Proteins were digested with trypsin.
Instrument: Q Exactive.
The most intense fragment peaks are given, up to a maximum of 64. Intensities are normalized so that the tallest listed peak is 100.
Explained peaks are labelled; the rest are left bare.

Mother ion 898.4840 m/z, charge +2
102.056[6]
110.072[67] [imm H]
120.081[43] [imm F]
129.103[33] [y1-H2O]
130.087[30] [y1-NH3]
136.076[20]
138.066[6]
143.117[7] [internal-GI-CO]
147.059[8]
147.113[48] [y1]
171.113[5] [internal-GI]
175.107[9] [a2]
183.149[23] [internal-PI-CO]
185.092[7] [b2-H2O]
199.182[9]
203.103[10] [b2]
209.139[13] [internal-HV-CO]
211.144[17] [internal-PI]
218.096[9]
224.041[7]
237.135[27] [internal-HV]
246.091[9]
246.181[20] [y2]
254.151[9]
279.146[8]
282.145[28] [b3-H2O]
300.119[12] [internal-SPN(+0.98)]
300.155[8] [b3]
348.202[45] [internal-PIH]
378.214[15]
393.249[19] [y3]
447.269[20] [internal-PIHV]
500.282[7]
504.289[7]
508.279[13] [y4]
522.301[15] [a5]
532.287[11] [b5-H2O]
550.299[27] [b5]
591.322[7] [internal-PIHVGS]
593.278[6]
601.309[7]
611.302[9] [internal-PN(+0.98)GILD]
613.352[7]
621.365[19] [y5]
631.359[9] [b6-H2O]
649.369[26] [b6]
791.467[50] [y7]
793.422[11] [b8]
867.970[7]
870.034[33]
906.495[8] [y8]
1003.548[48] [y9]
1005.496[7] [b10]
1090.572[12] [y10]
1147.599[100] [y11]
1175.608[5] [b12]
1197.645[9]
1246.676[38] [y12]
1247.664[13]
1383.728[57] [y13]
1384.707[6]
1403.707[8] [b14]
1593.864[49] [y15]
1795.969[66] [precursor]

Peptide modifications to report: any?
Yes. To be listed: deamidation on N10.

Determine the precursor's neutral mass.
Subtract 1.00728 from the m/z and multiply the result by 2: 1794.953 Da.

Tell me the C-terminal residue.
It is lysine (K).

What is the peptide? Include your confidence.
TTPIHVGSPN(+0.98)GILDFVK [0.99]

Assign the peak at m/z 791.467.
Identity of m/z 791.467: y7 - the last 7 residues (GILDFVK), charge 1+.

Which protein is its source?
Uncharacterized UDP-glucosyltransferase YdhE (ydhE, O05496), residues 60 to 76.

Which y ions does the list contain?
y1, y2, y3, y4, y5, y7, y8, y9, y10, y11, y12, y13 and y15.

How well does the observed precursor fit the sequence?
Theoretical m/z 898.4831; mass error +1.0 ppm.